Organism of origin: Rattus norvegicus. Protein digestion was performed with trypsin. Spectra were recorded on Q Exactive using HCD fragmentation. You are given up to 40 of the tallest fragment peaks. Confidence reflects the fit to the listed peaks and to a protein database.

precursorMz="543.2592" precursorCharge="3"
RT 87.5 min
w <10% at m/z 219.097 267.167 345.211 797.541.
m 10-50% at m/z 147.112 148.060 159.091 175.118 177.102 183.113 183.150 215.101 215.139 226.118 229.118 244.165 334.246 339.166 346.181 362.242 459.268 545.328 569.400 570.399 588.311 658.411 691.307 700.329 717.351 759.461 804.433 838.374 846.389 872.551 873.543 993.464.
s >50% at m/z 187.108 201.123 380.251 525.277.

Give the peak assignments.
175.12 → y1
201.12 → a2
229.12 → b2
346.18 → y3
459.27 → y4
588.31 → y5
700.33 → y11++
717.35 → y6
846.39 → y7
993.46 → y8

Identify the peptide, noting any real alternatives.
#1 DLYDKFEEELGNR (prob. 99%)

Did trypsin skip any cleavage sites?
The peptide has 1, after K5.

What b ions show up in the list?
b2.